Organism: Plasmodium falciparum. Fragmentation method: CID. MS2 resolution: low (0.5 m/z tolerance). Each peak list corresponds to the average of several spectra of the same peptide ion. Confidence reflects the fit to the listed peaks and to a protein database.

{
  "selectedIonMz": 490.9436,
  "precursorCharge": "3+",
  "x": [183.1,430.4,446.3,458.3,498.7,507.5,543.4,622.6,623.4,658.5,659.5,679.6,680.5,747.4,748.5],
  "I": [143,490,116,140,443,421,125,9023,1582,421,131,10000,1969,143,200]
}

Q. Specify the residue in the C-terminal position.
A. Lysine, symbol K.

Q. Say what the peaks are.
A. 430.4 is y4, 458.3 is b4, 507.5 is y9²⁺, 543.4 is y5, 622.6 is y11²⁺, 658.5 is y6, 659.5 is y6 isotope, 679.6 is y12²⁺

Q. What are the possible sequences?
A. LNDDQVKDILGLK
Probability correct: 0.99